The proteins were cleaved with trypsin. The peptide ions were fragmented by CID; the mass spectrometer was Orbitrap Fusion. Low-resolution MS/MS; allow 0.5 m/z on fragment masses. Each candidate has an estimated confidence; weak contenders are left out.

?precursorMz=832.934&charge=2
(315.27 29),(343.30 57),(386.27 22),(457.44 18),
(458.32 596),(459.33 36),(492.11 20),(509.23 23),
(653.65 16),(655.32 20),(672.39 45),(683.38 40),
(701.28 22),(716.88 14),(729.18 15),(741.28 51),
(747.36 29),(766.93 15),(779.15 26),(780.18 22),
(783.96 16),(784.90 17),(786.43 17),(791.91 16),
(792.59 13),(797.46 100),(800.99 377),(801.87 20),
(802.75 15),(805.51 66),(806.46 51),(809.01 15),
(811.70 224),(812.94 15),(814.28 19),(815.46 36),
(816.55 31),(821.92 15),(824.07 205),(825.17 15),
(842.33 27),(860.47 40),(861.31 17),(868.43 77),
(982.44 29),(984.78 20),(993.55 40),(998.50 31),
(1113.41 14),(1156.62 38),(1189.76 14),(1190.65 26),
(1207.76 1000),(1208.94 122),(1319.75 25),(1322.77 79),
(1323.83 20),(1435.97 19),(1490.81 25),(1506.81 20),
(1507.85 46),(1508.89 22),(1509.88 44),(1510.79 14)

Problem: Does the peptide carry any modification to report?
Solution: Yes, the peptide carries a TMT 6/10/11-plex tag on the N-terminus.

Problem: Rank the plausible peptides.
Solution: [TMT6plex]-IDPQNPVYYGNR (0.99)

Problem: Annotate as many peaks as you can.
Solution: 509.23 [y4]; 672.39 [y5]; 386.27 [y6++]; 868.43 [y7]; 982.44 [y8]; 1207.76 [y10]; 1322.77 [y11]; 343.30 [b1]; 458.32 [b2]; 683.38 [b4]; 797.46 [b5]; 993.55 [b7]; 1156.62 [b8]; 1319.75 [b9]; 1490.81 [b11]; 655.32 [y5-NH3]; 1190.65 [y10-NH3]; 315.27 [a1]; 824.07 [p-H2O++]; 459.33 [b2 isotope]; 1208.94 [y10 isotope]; 1323.83 [y11 isotope]

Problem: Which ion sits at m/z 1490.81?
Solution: What appears at m/z 1490.81 is b11, namely the first 11 residues (IDPQNPVYYGN), charge 1+.